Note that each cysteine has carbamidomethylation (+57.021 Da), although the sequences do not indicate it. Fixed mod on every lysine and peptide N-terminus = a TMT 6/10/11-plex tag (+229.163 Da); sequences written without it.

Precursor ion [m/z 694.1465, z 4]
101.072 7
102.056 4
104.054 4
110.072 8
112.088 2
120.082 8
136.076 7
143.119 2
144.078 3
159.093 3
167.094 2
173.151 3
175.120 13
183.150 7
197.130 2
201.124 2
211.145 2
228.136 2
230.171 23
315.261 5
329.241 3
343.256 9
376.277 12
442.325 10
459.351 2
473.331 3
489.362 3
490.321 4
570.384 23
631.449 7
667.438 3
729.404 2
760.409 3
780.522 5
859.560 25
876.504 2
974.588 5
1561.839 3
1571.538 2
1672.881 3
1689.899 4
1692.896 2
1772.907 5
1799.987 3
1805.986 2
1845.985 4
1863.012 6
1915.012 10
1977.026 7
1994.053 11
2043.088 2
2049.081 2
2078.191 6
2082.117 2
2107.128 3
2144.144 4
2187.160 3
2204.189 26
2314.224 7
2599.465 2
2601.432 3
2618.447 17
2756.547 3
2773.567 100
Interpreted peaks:
- y1, 175.120
- y3, 631.449
- y5, 859.560
- y6, 974.588
- y12, 1805.986
- y13, 1863.012
- y14, 1994.053
- y15, 2107.128
- y16, 2204.189
- b1, 343.256
- b2, 442.325
- b3, 570.384
- b4, 667.438
- b5, 780.522
- b13, 1799.987
- b14, 1915.012
- b18, 2599.465
- y10-17, 1561.839
- y11-17, 1689.899
- y13-17, 1845.985
- y14-17, 1977.026
- y16-17, 2187.160
- y17-18, 2314.224
- a1, 315.261
- prec, 2773.567
- int PI-28, 183.150
- int PI, 211.145
- int VQ, 228.136
- imm. Q, 101.072
- imm. E, 102.056
- imm. M, 104.054
- imm. R-17, 112.088
- imm. F, 120.082
- imm. W, 159.093
- cleaved tag, 230.171
Putative peptide: IVQPIMGVQFWRDDVEVKR
Probability correct: 0.99
Mods: only the fixed ones
Chemical formula: C121[13C]8H207N31[15N]2O32S
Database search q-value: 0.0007
Protein: Argininosuccinate synthase (argG, Q0JY61)
Organism: Cupriavidus necator
Measured neutral mass: 2772.557 Da
Order not fixed by the main ion series: V8-D13, V15-E16, V17-K18

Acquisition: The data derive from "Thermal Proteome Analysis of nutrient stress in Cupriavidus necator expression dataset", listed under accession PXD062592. Sample species: Cupriavidus necator H16. Conditions of this sample: strain: H16; material: cells. Digestion: trypsin. Acquisition was done on Q Exactive. The software merged each recognised isotope cluster into one peak at charge 1.